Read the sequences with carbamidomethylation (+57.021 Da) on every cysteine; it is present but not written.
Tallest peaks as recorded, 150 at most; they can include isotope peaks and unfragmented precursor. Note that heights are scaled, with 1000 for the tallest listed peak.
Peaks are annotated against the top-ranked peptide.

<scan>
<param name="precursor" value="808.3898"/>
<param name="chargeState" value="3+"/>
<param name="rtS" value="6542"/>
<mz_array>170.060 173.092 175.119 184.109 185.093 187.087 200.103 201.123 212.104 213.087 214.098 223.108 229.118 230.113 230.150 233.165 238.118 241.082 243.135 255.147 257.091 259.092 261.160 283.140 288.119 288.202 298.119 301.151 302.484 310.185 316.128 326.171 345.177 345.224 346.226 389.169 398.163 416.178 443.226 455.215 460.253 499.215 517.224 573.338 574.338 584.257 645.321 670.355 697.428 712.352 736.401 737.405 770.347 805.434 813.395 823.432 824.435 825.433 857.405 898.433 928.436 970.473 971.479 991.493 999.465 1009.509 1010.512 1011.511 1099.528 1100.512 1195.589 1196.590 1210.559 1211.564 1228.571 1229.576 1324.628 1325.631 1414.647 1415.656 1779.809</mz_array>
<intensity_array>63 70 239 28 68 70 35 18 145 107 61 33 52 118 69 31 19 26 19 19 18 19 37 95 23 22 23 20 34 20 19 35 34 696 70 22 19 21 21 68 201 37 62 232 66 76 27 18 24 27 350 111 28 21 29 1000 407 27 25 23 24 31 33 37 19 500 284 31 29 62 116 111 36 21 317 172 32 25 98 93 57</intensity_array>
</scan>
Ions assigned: 175.119 y1 +R; 288.202 y2 +L; 345.224 y3 +G; 460.253 y4 +D; 573.338 y5 +L; 736.401 y6 +Y; 823.432 y7 +S; 1009.509 y8 +W; 1195.589 y9 +W; 1324.628 y10 +E; 230.113 b3 +GAT; 301.151 b4 +A; 416.178 b5 +D; 517.224 b6 +T; 645.321 b7 +K; 857.405 b9 +PD; 1099.528 b11 +IE; 1228.571 b12 +E; 1414.647 b13 +W; 443.226 y4-NH3; 991.493 y8-H2O; 212.104 b3-H2O; 283.140 b4-H2O; 398.163 b5-H2O; 499.215 b6-H2O; 1210.559 b12-H2O; 173.092 internal AT; 185.093 internal PD-CO; 201.123 internal DI-CO; 213.087 internal PD; 229.118 internal DI; 230.150 internal TK; 241.082 internal EE-H2O; 243.135 internal IE; 259.092 internal EE; 288.119 internal TAD; 298.119 internal EW-H2O; 316.128 internal EW; 326.171 internal PDI; 345.177 internal DTK; 389.169 internal TADT; 455.215 internal PDIE; 584.257 internal PDIEE; 346.226 y3 13C; 574.338 y5 13C; 737.405 y6 13C; 824.435 y7 13C; 825.433 y7 13C2; 1010.512 y8 13C; 1011.511 y8 13C2; 1196.590 y9 13C; 1211.564 b12-H2O 13C; 1229.576 b12 13C; 1325.631 y10 13C; 1415.656 b13 13C
Possible sequences:
1. GATADTKPDIEEWWSYLDGLR | 99%
Modifications: none
Formula: C109H159N27O36
Precursor error: +1.4 ppm
Explained intensity: 89%
Bond coverage: 16 of 20
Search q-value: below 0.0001
Measured neutral mass: 2422.148 Da

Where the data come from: Sampled organism(s): Microbacterium sp. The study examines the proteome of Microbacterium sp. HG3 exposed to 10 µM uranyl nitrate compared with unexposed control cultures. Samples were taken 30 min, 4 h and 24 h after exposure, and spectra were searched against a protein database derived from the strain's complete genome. Experimental condition: strain: HG3. Enzyme used for proteolysis: trypsin. The peptides were measured on Q Exactive HF.